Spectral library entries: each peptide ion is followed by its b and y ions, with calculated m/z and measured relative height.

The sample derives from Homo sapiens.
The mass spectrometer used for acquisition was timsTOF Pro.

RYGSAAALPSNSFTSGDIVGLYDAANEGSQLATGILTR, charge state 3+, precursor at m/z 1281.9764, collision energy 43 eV
(389.251 999) [y3+]
(660.404 561) [y6+]
(677.337 333) [b7+]
(731.441 235) [y7+]
(790.421 300) [b8+]
(844.525 340) [y8+]
(947.968 581) [b19++]
(974.505 268) [b10+]

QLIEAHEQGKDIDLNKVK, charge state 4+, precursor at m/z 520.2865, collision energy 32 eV
(246.181 999) [y2+]
(355.234 635) [b3+]
(488.319 691) [y4+]
(601.403 484) [y5+]
(693.883 352) [y12++]
(716.430 371) [y6+]
(944.541 603) [y8+]
(1129.658 358) [y10+]

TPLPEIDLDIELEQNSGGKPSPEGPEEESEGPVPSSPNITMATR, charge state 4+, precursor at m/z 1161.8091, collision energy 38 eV
(347.204 453) [y3+]
(579.292 739) [y5+]
(651.371 76) [b6+]
(685.858 714) [y13++]
(692.376 76) [y6+]
(714.369 957) [y14++]
(822.406 999) [y16++]
(990.504 529) [y9+]
(1025.521 663) [b19++]
(1174.589 781) [y11+]
(1298.098 730) [y25++]
(1372.169 663) [b26++]
(1583.733 814) [y31++]